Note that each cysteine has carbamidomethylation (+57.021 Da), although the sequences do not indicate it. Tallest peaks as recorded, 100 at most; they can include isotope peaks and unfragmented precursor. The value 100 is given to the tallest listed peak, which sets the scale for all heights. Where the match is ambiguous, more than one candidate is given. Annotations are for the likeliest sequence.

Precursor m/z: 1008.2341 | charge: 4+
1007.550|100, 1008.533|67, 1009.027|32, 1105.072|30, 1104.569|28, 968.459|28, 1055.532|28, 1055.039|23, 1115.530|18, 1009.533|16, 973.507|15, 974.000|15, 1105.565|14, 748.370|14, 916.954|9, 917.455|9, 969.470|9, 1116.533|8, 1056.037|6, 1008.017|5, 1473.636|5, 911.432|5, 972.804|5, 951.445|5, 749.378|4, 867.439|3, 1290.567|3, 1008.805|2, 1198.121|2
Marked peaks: 748.370 y(6)+, 749.378 y(6)+ iso1, 867.439 b(17)++, 911.432 y(7)+, 916.954 b(18)++, 917.455 b(18)++ iso1, 951.445 b(10)+, 968.459 y(8)+, 969.470 y(8)+ iso1, 973.507 b(19)++, 1055.039 b(20)++, 1055.532 b(20)++ iso1, 1056.037 b(20)++ iso2, 1104.569 b(21)++, 1105.072 b(21)++ iso1, 1105.565 b(21)++ iso2, 1115.530 y(9)+, 1116.533 y(9)+ iso1, 1473.636 y(12)+
Putative peptide: HAGVVDAEATIANDNRVVLYVWYDNEFGYSCQVVR, 0.90
Theoretical neutral mass: 4028.9115 Da | Precursor mass error: -1.1 ppm | Matched intensity: 51% | Bonds covered: 11 of 34 | Protein's organism: Pseudomonas putida | Precursor neutral mass: 4028.907 Da | Stretches of unproven order: H1-T10, I11-V17, W22-Y23, D24-E26, S30-R35

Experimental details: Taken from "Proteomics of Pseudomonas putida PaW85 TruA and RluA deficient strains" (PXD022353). The sample is from Pseudomonas putida KT2440. Conditions of this sample: strain: PaW85 (KT2440 isogenic); material: whole cells; genotype: wild type; medium: M9 glucose + casamino acids; time: mid-log phase. The digesting enzyme was trypsin. For these measurements the instrument was LTQ Orbitrap XL.